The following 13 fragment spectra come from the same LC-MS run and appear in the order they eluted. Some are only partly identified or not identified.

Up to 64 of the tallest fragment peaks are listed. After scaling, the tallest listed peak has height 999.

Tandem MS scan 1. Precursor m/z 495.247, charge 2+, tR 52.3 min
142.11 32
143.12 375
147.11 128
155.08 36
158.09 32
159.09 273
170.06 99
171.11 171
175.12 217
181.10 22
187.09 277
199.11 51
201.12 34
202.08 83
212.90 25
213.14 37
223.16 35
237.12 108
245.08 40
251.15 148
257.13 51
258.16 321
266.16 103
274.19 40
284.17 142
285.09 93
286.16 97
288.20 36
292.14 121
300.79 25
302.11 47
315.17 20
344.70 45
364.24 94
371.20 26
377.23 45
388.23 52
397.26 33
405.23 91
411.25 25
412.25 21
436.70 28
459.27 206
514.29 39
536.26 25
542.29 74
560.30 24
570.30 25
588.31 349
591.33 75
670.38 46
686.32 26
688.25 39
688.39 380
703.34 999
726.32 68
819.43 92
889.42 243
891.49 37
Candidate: VWDEANVR isolated at M+1, probability 99%
Share of listed intensity explained: 46%; Taxon: Rattus norvegicus
Assigned peaks: 175.12: y(1) | 274.19: y(2) | 388.23: y(3) | 459.27: y(4) | 588.31: y(5) | 703.34: y(6) | 889.42: y(7) | 286.16: b(2) | 158.09: y(1)-NH3 | 371.20: y(3)-NH3 | 570.30: y(5)-H2O | 686.32: y(6)-NH3 | 436.70: y(7)-NH3^2+ | 258.16: a(2) | 245.08: internal DE | 302.11: internal WD | 159.09: imm. W

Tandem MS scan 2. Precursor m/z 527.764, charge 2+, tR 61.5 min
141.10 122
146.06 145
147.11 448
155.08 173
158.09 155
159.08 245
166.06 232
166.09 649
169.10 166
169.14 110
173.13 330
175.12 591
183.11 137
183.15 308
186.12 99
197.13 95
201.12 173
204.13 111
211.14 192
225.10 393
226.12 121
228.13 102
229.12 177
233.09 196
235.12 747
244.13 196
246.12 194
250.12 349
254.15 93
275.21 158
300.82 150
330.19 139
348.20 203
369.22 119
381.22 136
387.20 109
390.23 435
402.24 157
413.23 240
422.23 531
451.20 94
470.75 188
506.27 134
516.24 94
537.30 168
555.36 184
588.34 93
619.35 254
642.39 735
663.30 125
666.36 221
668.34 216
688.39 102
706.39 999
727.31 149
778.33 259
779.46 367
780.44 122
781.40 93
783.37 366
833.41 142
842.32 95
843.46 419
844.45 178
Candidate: ASLDMFN[Deamidated]KK, probability 85%
Share of listed intensity explained: 14%; Taxon: Rattus norvegicus
Assigned peaks: 147.11: y(1) | 275.21: y(2) | 390.23: y(3) | 537.30: y(4) | 668.34: y(5) | 783.37: y(6) | 159.08: b(2) | 254.15: b(3)-H2O

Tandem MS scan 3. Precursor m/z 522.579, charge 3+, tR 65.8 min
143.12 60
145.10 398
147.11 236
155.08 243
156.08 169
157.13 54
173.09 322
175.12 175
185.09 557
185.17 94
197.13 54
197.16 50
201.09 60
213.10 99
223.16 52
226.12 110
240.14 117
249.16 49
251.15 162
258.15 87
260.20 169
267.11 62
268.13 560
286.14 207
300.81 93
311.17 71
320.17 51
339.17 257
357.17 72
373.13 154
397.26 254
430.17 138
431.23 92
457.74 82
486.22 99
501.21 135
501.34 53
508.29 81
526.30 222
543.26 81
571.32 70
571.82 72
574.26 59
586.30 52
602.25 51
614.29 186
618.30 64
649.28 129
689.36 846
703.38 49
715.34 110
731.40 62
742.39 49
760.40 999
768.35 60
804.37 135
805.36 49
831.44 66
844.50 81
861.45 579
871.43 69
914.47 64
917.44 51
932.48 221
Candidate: RYPSNEGIYLC[Carbamidomethyl]GH, probability 90%
Share of listed intensity explained: 9%; Taxon: Rattus norvegicus
Assigned peaks: 156.08: y(1) | 213.10: y(2) | 373.13: y(3) | 486.22: y(4) | 649.28: y(5) | 320.17: b(2) | 618.30: b(5) | 804.37: b(7) | 917.44: b(8)

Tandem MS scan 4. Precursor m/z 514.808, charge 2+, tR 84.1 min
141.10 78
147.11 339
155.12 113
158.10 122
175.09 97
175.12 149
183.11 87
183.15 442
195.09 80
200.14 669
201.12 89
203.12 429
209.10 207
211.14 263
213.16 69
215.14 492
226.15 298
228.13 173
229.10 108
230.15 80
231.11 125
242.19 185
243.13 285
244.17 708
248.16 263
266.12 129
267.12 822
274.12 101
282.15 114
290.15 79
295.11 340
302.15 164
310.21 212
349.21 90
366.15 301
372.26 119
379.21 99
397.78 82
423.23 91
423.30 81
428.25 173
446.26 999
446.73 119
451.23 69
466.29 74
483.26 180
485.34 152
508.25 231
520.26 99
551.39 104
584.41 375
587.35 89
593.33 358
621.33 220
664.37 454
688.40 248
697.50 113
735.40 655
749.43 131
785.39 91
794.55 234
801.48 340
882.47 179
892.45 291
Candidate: NIITGLAAGAK, probability 60%
Assigned peaks: 147.11: y(1) | 587.35: y(7) | 688.40: y(8) | 801.48: y(9) | 228.13: b(2) | 201.12: y(2)-NH3 | 200.14: a(2)

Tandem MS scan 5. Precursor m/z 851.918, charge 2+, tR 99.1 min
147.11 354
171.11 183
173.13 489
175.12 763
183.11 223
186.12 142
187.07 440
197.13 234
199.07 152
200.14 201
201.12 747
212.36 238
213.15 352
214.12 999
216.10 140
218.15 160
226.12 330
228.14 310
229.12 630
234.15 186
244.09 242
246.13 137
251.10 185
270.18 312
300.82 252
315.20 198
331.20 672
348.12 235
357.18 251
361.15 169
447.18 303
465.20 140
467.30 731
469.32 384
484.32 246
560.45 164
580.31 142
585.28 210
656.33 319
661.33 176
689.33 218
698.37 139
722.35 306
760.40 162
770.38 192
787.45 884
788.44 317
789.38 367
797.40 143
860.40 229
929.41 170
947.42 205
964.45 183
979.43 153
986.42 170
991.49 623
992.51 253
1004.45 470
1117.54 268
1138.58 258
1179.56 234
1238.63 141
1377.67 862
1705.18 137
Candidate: DLLNELGSPKEEATEG isolated at M+1, probability 85%
Share of listed intensity explained: 18%
Assigned peaks: 860.40: y(8) | 947.42: y(9) | 1004.45: y(10) | 1117.54: y(11) | 229.12: b(2) | 585.28: b(5) | 698.37: b(6) | 187.07: y(2)-H2O | 929.41: y(9)-H2O | 201.12: a(2)

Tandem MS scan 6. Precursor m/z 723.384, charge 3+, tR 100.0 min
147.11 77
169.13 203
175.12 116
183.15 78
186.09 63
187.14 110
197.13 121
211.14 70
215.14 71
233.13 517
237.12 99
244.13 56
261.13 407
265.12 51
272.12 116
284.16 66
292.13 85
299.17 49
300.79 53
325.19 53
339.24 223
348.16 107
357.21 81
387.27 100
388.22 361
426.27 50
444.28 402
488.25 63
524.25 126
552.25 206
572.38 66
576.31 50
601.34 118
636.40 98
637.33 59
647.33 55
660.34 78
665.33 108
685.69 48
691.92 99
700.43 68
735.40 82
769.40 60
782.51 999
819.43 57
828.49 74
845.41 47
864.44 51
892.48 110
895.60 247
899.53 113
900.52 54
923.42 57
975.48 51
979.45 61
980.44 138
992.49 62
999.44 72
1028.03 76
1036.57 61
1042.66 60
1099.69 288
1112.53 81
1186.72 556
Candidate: IN[Deamidated]GVFVDKEEHAQVVDLVR, probability 85%
Share of listed intensity explained: 10%; Taxon: Rattus norvegicus
Assigned peaks: 175.12: y(1) | 387.27: y(3) | 700.43: y(6) | 828.49: y(7) | 899.53: y(8) | 1036.57: y(9) | 769.40: y(13)^2+ | 892.48: y(15)^2+ | 1028.03: y(18)^2+ | 685.69: y(18)^3+

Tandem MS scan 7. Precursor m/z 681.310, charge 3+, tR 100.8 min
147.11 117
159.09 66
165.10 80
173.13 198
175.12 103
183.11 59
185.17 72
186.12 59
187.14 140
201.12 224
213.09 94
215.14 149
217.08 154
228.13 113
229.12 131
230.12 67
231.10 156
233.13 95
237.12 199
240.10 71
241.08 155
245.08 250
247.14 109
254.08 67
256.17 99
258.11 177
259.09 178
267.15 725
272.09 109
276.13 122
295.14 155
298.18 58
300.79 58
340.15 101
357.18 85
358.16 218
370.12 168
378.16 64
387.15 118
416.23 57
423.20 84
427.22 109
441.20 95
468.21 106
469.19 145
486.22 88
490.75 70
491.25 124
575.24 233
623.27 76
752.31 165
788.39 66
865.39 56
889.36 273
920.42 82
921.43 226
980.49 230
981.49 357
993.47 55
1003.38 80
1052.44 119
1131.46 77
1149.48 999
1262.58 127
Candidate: FFQEEVIPYHEEW[Dioxidation]EK, probability 85%
Share of listed intensity explained: 40%; Taxon: Rattus norvegicus
Assigned peaks: 147.11: y(1) | 623.27: y(4) | 752.31: y(5) | 889.36: y(6) | 1052.44: y(7) | 1149.48: y(8) | 575.24: y(8)^2+ | 1262.58: y(9) | 295.14: b(2) | 423.20: b(3) | 1131.46: y(8)-H2O | 865.39: y(13)-H2O^2+ | 267.15: a(2) | 340.15: internal EEV-H2O | 358.16: internal EEV | 387.15: internal QEE | 486.22: internal QEEV | 159.09: imm. W

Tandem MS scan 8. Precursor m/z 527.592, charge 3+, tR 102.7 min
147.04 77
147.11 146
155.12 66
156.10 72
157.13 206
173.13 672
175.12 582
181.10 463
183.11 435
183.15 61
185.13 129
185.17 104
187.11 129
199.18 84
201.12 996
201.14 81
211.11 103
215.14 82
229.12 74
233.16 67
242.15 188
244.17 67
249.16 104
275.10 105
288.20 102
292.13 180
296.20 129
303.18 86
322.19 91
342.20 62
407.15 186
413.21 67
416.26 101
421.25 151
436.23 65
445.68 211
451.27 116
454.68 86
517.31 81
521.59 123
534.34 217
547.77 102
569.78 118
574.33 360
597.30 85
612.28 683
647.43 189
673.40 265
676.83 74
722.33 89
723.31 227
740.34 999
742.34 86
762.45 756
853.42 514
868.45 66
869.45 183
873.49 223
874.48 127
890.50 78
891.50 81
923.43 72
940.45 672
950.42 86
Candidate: EVDVGLAADVGTLQR with a calcium ion in place of two protons (+37.947 Da) (unlocalised), probability 90%
Taxon: Rattus norvegicus
Assigned peaks: 175.12: y(1) | 303.18: y(2) | 416.26: y(3) | 517.31: y(4) | 574.33: y(5) | 673.40: y(6) | 569.78: y(11)^2+ | 413.21: y(12)^3+ | 676.83: y(13)^2+ | 229.12: b(2) | 211.11: b(2)-H2O | 201.12: a(2) | 521.59: precursor-H2O^3+ | 242.15: internal GLA

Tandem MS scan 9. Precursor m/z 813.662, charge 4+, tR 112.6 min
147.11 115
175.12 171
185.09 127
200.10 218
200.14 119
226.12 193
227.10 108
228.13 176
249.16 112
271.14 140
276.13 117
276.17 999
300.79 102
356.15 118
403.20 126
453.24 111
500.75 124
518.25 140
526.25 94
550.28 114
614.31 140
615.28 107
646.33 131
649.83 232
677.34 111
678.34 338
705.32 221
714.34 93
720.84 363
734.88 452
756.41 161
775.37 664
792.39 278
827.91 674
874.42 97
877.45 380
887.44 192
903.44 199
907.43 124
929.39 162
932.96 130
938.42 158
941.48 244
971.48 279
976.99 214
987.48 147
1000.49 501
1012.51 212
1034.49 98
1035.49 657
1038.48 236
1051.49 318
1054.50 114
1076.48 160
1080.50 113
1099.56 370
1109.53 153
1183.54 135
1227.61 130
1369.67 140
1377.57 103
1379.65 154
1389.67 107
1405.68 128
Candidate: FTFHLEPQVQAAQVADIPAASQRPEQDTR isolated at M+1, probability 99%
Share of listed intensity explained: 56%; Taxon: Rattus norvegicus
Assigned peaks: 175.12: y(1) | 276.17: y(2) | 678.34: y(12)^2+ | 734.88: y(13)^2+ | 792.39: y(14)^2+ | 827.91: y(15)^2+ | 877.45: y(16)^2+ | 941.48: y(17)^2+ | 976.99: y(18)^2+ | 1012.51: y(19)^2+ | 646.33: b(5) | 775.37: b(6) | 1000.49: b(8) | 500.75: b(8)^2+ | 1099.56: b(9) | 550.28: b(9)^2+ | 1227.61: b(10) | 614.31: b(10)^2+ | 649.83: b(11)^2+ | 1369.67: b(12) | 932.96: y(17)-NH3^2+ | 200.10: internal QA | 200.14: internal QV-CO | 226.12: internal PQ | 227.10: internal EP | 228.13: internal QV | 271.14: internal QAA | 453.24: internal PQVQ

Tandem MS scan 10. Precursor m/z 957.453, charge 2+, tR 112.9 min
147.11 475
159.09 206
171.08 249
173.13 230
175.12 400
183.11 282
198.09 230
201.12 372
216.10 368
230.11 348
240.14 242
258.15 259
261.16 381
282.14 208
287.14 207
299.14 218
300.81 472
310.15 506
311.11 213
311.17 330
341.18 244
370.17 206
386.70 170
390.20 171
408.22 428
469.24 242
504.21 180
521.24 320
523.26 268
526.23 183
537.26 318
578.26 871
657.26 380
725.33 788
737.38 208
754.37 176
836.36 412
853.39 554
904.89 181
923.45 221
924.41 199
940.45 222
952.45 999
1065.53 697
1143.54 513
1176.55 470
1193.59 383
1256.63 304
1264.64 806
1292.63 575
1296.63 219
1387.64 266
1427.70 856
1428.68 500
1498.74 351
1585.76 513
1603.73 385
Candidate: TAHSEMIGYWTVEFGGK isolated at M+1, probability 99%
Share of listed intensity explained: 24%
Assigned peaks: 147.11: y(1) | 261.16: y(3) | 408.22: y(4) | 537.26: y(5) | 737.38: y(7) | 923.45: y(8) | 1143.54: y(10) | 1256.63: y(11) | 1603.73: y(14) | 310.15: b(3) | 526.23: b(5) | 657.26: b(6) | 1585.76: y(14)-H2O | 159.09: imm. W

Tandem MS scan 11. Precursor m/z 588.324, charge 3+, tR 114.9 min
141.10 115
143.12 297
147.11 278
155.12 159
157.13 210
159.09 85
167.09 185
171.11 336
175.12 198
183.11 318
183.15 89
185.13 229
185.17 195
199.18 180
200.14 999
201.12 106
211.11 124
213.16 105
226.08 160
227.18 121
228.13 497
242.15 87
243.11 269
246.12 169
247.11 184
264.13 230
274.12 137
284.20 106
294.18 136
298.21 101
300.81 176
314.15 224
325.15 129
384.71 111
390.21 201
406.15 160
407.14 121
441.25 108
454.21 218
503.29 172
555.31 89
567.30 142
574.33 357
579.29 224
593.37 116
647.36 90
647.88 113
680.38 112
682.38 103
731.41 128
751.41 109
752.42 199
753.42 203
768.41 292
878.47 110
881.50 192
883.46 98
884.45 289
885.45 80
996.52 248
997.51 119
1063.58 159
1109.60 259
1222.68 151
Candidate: NLNQALLDLH[Carbamidomethyl]ALGSAR, probability 90%
Share of listed intensity explained: 39%
Assigned peaks: 175.12: y(1) | 390.21: y(4) | 503.29: y(5) | 574.33: y(6) | 768.41: y(7) | 384.71: y(7)^2+ | 881.50: y(8) | 441.25: y(8)^2+ | 996.52: y(9) | 1109.60: y(10) | 555.31: y(10)^2+ | 1222.68: y(11) | 647.36: y(12)^2+ | 228.13: b(2) | 211.11: b(2)-NH3 | 325.15: b(3)-NH3 | 200.14: a(2) | 242.15: internal ALG | 298.21: internal ALL | 314.15: internal NQA

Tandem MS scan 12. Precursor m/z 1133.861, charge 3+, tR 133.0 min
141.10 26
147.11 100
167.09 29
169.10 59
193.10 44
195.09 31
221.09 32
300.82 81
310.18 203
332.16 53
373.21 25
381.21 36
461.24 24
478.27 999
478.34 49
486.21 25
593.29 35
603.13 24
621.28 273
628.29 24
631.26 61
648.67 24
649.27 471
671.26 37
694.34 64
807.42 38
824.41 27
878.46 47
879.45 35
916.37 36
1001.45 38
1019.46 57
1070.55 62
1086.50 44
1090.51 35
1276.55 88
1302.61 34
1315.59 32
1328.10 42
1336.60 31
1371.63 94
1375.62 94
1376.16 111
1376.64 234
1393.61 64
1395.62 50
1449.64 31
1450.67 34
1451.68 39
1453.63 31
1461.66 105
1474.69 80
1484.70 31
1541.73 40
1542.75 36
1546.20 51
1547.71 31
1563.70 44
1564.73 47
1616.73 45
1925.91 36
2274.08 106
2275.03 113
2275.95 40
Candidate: GYSFGHPSSVAGEVVFNTGLGGYSEALTDPAYK with a sodium ion in place of a proton (+21.982 Da); the site is not settled, probability 90%
Taxon: Rattus norvegicus
Assigned peaks: 147.11: y(1) | 310.18: y(2) | 381.21: y(3) | 478.27: y(4) | 593.29: y(5) | 694.34: y(6) | 807.42: y(7) | 878.46: y(8) | 1336.60: y(12) | 1393.61: y(13) | 1563.70: y(15) | 1925.91: y(18) | 1376.16: y(27)^2+ | 221.09: b(2) | 649.27: b(6) | 1019.46: b(10) | 1090.51: b(11) | 1276.55: b(13) | 1375.62: b(14) | 1474.69: b(15) | 1461.66: b(29)^2+ | 461.24: y(4)-NH3 | 631.26: b(6)-H2O | 1001.45: b(10)-H2O | 1395.62: b(28)-NH3^2+ | 193.10: a(2) | 621.28: a(6) | 141.10: internal PA-CO | 167.09: internal GH-CO | 169.10: internal PA | 195.09: internal GH | 332.16: internal PAY

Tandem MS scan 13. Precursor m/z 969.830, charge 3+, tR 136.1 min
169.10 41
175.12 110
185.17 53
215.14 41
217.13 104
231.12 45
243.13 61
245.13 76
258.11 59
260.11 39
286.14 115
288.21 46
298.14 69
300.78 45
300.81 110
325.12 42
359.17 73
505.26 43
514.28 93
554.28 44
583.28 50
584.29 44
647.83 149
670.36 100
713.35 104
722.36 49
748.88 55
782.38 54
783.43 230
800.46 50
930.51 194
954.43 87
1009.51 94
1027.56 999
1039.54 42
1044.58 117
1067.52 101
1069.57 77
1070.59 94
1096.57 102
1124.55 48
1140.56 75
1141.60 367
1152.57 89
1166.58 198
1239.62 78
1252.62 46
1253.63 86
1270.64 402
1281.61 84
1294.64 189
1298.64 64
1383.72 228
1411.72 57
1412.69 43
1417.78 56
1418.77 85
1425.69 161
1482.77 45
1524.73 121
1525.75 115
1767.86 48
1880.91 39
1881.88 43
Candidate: LGDPAEYAHLVQMVIENPFLN[Ammonia-loss]GEVIR, probability 70%
Assigned peaks: 175.12: y(1) | 288.21: y(2) | 670.36: y(6) | 783.43: y(7) | 930.51: y(8) | 1027.56: y(9) | 514.28: y(9)^2+ | 1141.60: y(10) | 1270.64: y(11) | 1383.72: y(12) | 1482.77: y(13) | 286.14: b(3) | 583.28: b(6) | 954.43: b(9) | 1067.52: b(10) | 1166.58: b(11) | 1294.64: b(12) | 647.83: b(12)^2+ | 1425.69: b(13) | 713.35: b(13)^2+ | 1524.73: b(14) | 1880.91: b(17) | 1252.62: y(11)-H2O | 1253.63: y(11)-NH3 | 169.10: internal PA | 215.14: internal IE-CO | 217.13: internal PF-CO | 231.12: internal MV | 243.13: internal IE | 245.13: internal PF | 260.11: internal QM | 298.14: internal PAE | 359.17: internal VQM

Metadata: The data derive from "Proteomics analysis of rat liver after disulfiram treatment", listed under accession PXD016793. The biological material was derived from Rattus norvegicus. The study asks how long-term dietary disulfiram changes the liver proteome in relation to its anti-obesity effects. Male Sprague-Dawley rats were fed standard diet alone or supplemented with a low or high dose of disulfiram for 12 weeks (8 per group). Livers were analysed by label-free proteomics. Recorded for this sample: strain: Sprague-Dawley; material: liver; treatment: none (standard diet alone); dose: 0 mg/kg body weight; medium: standard diet; time: 12 weeks. The proteins underwent trypsin digestion. Note that the data were acquired on Q Exactive with HCD fragmentation.